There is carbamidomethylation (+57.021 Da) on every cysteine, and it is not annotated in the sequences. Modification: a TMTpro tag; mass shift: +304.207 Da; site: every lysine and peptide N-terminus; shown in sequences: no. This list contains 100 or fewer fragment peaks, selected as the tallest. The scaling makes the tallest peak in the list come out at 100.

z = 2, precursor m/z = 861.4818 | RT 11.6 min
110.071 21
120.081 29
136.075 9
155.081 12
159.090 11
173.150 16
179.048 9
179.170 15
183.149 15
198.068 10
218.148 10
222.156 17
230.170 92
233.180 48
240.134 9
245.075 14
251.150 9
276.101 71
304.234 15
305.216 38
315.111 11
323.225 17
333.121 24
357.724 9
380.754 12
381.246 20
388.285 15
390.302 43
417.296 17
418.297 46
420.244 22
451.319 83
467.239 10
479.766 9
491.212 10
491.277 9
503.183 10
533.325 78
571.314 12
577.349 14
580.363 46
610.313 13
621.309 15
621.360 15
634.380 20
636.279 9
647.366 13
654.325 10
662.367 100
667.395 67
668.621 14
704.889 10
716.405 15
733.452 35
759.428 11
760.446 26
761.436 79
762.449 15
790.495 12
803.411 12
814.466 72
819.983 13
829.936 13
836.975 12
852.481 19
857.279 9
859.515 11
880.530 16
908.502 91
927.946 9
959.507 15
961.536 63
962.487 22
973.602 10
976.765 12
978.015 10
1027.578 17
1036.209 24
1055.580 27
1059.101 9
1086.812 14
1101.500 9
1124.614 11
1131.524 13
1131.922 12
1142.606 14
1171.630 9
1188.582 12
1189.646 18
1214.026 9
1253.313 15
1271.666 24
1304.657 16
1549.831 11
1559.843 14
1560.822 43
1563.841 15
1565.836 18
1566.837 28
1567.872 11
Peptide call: LDEVFFSEK [0.99]
Mods: only the fixed ones
Chemical formula: C68[13C]14H126N12[15N]4O23
Error: -2.5 ppm
Cleavages seen: 8 of 8
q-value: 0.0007
Taxon: Homo sapiens
Termini: one end was not made by the enzyme
Order not fixed by the main ion series: none
Marked peaks: 451.319 is y1, 580.363 is y2, 667.395 is y3, 814.466 is y4, 961.536 is y5, 1189.646 is y7, 1304.657 is y8, 418.297 is b1, 533.325 is b2, 662.367 is b3, 761.436 is b4, 908.502 is b5, 1055.580 is b6, 1142.606 is b7, 1271.666 is b8, 1171.630 is y7-H2O, 1124.614 is b7-H2O, 390.302 is a1, 634.380 is a3, 1027.578 is a6, 852.481 is p-H2O++, 245.075 is internal DE, 491.212 is internal DEVF, 120.081 is immonium F, 305.216 is cleaved tag

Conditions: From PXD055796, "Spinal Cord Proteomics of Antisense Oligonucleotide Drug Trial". Species sampled: Homo sapiens. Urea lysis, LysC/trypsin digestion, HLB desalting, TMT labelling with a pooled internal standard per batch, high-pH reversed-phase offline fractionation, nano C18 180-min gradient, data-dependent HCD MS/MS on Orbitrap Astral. The sample: run type: fraction series; material: spinal cord tissue; extract: high-pH reversed-phase peptide fraction; fraction: 86. Proteins were subjected to digestion with trypsin. Instrument = Orbitrap Astral; fragmentation = HCD.